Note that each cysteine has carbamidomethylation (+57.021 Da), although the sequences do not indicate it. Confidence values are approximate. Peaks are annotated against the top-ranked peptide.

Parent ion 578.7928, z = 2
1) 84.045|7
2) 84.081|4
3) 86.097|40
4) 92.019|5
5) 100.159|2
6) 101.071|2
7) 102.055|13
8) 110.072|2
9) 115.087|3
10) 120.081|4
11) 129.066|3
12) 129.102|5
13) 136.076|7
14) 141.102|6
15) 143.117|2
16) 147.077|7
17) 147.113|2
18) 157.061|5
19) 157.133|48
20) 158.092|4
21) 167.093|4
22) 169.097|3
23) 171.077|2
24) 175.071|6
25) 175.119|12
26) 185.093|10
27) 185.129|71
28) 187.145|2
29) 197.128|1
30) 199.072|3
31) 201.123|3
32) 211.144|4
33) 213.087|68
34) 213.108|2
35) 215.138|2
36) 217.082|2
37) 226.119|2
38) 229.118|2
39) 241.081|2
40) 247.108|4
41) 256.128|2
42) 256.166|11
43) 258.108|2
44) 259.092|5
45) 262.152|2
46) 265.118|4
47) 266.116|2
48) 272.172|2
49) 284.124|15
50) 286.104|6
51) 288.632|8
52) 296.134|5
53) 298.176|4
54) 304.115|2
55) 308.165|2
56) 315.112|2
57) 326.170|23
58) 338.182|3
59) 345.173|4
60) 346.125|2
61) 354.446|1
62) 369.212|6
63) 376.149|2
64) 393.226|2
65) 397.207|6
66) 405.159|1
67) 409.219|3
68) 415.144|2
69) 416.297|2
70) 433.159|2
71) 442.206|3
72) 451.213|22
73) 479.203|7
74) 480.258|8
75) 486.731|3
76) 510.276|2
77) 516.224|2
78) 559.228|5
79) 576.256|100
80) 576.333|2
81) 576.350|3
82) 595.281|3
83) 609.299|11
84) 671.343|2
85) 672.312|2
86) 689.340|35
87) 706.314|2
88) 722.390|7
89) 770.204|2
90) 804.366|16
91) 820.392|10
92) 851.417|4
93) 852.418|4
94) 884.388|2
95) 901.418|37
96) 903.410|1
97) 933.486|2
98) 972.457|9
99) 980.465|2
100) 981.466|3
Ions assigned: 175.12 (y1 +R) | 262.15 (y2 +S) | 479.20 (y4 +GC) | 576.26 (y5 +P) | 288.63 (y5²⁺) | 689.34 (y6 +L) | 345.17 (y6²⁺) | 804.37 (y7 +D) | 901.42 (y8 +P) | 451.21 (y8²⁺) | 972.46 (y9 +A) | 486.73 (y9²⁺) | 185.13 (b2 +AL) | 256.17 (b3 +A) | 158.09 (y1-NH3) | 405.16 (y3-NH3) | 559.23 (y5-NH3) | 672.31 (y6-NH3) | 884.39 (y8-NH3) | 442.21 (y8-H2O²⁺) | 157.13 (a2) | 141.10 (int AP-CO) | 169.10 (int AP) | 185.09 (int PD-CO) | 201.12 (int DL-CO) | 211.14 (int LP) | 213.09 (int PD) | 229.12 (int DL) | 284.12 (int APD) | 315.11 (int PGC) | 326.17 (int PDL) | 397.21 (int LAPD) | 86.10 (imm. L/I)
Match: ALAPDLPGCSR [almost certain, 99%]
Modifications: only the fixed ones
Molecular formula: C48H81N15O16S
Monoisotopic mass: 1155.5706 Da
Termini: one end was not made by the enzyme
Order taken from the database: A1-L2, G8-C9

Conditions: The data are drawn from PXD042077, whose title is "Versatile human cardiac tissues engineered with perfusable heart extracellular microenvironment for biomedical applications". Organism of origin: Sus scrofa domesticus. Recorded for this sample: material: decellularized heart extracellular matrix hydrogel. Peptides were produced with trypsin as the protease. MS/MS on Q Exactive HF, fragmentation by HCD.